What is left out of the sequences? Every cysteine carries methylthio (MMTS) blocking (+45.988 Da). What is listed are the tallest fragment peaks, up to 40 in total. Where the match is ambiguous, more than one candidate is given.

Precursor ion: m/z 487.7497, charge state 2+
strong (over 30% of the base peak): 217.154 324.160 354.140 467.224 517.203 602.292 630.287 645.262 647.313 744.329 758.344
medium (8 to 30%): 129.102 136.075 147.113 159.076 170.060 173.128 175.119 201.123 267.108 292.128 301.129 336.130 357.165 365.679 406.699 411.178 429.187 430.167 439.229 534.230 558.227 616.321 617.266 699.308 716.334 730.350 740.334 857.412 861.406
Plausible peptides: {"ISEHYQVV": 0.99}
Formula: C44H67N11O14; Monoisotopic mass: 973.4869 Da; Explained intensity: 54%; Taxon: Marchantia polymorpha; Observed mass: 973.485 Da; Cleavage: one end was not made by the enzyme
Interpreted peaks: 136.075 Imm-Y, 173.128 a2, 201.123 b2, 217.154 y2, 336.130 int SEH-H2O, 354.140 int SEH, 429.187 int HYQ, 439.229 a4, 467.224 b4, 517.203 int SEHY, 558.227 int EHYQ, 602.292 a5, 630.287 b5, 730.350 a6, 740.334 b6-H2O, 758.344 b6, 857.412 b7, 861.406 y7

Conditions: Source organism: Marchantia polymorpha. Protein digestion was performed with trypsin. Mass spectrometer Orbitrap Exploris 480, fragmentation HCD.